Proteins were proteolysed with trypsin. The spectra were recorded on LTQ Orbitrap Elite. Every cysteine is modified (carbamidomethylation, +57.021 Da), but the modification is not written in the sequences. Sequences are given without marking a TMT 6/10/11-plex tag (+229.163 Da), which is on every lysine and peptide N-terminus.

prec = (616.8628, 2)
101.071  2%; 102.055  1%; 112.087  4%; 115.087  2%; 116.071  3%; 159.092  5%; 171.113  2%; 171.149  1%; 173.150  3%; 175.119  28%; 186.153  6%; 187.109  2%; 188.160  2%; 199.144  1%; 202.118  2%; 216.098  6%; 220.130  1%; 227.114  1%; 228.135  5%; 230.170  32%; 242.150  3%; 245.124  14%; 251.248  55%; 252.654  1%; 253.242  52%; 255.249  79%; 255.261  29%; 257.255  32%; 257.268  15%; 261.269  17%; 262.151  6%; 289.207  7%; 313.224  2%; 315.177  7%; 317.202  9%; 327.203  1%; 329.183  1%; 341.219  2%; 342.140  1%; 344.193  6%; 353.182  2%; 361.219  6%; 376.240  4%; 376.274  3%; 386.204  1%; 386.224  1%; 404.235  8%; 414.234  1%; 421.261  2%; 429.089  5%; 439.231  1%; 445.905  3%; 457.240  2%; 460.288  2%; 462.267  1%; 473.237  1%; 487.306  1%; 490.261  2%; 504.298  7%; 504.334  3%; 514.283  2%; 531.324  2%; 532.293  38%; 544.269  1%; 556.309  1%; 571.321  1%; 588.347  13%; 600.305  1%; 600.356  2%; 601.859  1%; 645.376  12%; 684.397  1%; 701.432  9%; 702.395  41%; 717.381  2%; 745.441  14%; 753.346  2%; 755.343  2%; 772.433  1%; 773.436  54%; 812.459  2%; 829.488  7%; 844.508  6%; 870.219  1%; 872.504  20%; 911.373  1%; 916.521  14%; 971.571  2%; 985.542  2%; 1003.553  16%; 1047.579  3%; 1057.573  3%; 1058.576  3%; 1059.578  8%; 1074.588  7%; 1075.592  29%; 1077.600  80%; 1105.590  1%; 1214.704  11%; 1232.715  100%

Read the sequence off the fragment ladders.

Precursor record: m/z 616.8628 | charge 2+ | neutral mass 1231.711 Da.

The y series goes from the C-terminus, and its starting value is water plus a proton (19.018):
y1 175.119: +156.101 = R
y2 262.151: +87.032 = S
y3 361.219: +99.068 = V
y4 460.288: +99.069 = V
y5 531.324: +71.036 = A
y6 588.347: +57.023 = G
y7 701.432: +113.085 = L/I
y8 829.488: +128.056 = Q
y9 916.521: +87.033 = S
What is left from the last y ion to MH+: 316.20 = S with the terminal +229.16

Start at 1.007 (a proton) and follow the b series from the N-terminus:
b1 317.202: +316.195 = S with the terminal +229.16
b2 404.235: +87.033 = S
b3 532.293: +128.058 = Q
b4 645.376: +113.083 = L/I
b5 702.395: +57.019 = G
b6 773.436: +71.041 = A
b7 872.504: +99.068 = V
b8 971.571: +99.067 = V
End of the b ladder to MH+ - H2O: 243.14 = a gap that fits R + S (order open)

The match is SSQIGAVVSR (calculated mass 1231.709 Da). The masses do not tell L from I, so that choice is not read from the ladders.

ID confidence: very strong
Fragment matches:
m/z 101.071: imm Q
m/z 112.087: imm R-NH3
m/z 175.119: y1
m/z 228.135: internal GAV
m/z 230.170: intact tag
m/z 242.150: internal IGA
m/z 245.124: y2-NH3
m/z 262.151: y2
m/z 289.207: a1
m/z 317.202: b1
m/z 327.203: internal GAVV
m/z 329.183: internal SQI
m/z 341.219: internal IGAV
m/z 344.193: y3-NH3
m/z 361.219: y3
m/z 376.240: a2
m/z 386.204: internal SQIG
m/z 386.224: b2-H2O
m/z 404.235: b2
m/z 460.288: y4
m/z 504.298: a3
m/z 514.283: b3-H2O
m/z 531.324: y5
m/z 532.293: b3
m/z 571.321: y6-NH3
m/z 588.347: y6
m/z 645.376: b4
m/z 701.432: y7
m/z 702.395: b5
m/z 745.441: a6
m/z 773.436: b6
m/z 812.459: y8-NH3
m/z 829.488: y8
m/z 844.508: a7
m/z 872.504: b7
m/z 916.521: y9
m/z 971.571: b8
m/z 1232.715: p